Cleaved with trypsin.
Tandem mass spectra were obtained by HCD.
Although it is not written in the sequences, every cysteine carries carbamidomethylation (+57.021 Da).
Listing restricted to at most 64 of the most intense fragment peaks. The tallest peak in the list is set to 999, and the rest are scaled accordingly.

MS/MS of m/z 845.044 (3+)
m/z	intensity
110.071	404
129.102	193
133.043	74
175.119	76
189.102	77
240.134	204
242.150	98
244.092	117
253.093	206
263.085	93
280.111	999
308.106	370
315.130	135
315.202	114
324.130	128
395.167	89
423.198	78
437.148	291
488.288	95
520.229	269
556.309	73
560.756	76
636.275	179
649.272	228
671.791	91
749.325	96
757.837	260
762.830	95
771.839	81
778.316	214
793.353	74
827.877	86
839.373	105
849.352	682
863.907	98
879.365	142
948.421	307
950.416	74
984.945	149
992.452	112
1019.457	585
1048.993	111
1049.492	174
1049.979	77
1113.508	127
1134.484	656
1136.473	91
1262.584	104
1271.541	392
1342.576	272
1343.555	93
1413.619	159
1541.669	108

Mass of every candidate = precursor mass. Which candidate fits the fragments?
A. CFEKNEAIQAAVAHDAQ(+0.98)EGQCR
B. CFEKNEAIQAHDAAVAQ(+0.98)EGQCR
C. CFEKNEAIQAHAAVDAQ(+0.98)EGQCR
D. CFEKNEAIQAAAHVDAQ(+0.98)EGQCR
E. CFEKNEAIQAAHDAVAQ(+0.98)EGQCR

Answer E: CFEKNEAIQAAHDAVAQ(+0.98)EGQCR. Matched fragment ions of the b and y series: 21 for A, 22 for B, 19 for C, 21 for D and 26 for E.

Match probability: 99%
What each peak is:
- a2, 280.11
- y7, 849.35
- y10, 1134.48
- y9, 1019.46
- immonium H, 110.07
- y11, 1271.54
- b2, 308.11
- y8, 948.42
- b3, 437.15
- y12, 1342.58
- y4, 520.23
- b13++, 757.84
- y5, 649.27
- y6, 778.32
- internal HD, 253.09
- y11++, 636.28
- y19++ 13C, 1049.49
- y13, 1413.62
- y18++, 984.95
- b7, 879.37
- internal NEA, 315.13
- internal AHD, 324.13
- y20++, 1113.51
- internal NE, 244.09
- b8, 992.45
- y19++, 1048.99
- y14, 1541.67
- p-NH3+++, 839.37
- b11, 1262.58
- internal IQ, 242.15
- b13-NH3++, 749.33
- y14-NH3++, 762.83
- y12++, 671.79
- internal AAHD, 395.17
- y15++, 827.88
- internal HDAV, 423.20
- y1, 175.12
- b9++, 560.76
- b14++, 793.35
- a1, 133.04